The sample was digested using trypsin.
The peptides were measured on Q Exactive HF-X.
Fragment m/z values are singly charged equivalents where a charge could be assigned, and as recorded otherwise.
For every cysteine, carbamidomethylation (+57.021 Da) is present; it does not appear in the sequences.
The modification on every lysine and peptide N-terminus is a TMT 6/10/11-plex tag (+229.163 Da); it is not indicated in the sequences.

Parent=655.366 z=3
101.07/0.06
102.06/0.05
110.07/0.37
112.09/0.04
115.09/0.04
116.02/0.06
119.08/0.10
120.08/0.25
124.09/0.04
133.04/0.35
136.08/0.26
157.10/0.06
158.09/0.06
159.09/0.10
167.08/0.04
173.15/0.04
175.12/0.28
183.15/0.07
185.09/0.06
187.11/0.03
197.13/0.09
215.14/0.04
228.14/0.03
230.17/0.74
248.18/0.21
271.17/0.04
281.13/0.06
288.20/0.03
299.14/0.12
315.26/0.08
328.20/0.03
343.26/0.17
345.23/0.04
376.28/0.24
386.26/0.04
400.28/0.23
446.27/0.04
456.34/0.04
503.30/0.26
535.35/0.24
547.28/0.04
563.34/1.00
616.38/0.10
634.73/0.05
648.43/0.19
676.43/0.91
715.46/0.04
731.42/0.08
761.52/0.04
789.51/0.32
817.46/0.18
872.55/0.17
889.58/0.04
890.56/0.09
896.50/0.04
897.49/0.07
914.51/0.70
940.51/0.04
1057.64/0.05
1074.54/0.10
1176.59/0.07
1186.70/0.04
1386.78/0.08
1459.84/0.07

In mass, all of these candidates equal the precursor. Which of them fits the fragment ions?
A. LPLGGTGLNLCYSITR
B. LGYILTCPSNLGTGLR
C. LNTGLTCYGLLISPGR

B.

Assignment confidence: 0.99
Labelled peaks: 563.34 is b3, 676.43 is b4, 230.17 is whole tag, 914.51 is y9, 133.04 is imm. C(cam), 789.51 is b5, 175.12 is y1, 503.30 is y5, 136.08 is imm. Y, 535.35 is a3, 400.28 is b2, 648.43 is a4, 817.46 is y8, 872.55 is b6-H2O, 343.26 is b1, 299.14 is internal PSN, 1074.54 is y10, 616.38 is y6, 890.56 is b6, 197.13 is internal LT-H2O, 315.26 is a1, 281.13 is internal PSN-H2O, 157.10 is internal PS-CO, 158.09 is y1-NH3, 185.09 is internal PS, 167.08 is internal PS-H2O, 215.14 is internal LT, 446.27 is y4, 345.23 is y3, 112.09 is imm. R-NH3, 271.17 is y2-NH3, 896.50 is y9-H2O, 761.52 is a5, 228.14 is internal NL, 328.20 is y3-NH3, 288.20 is y2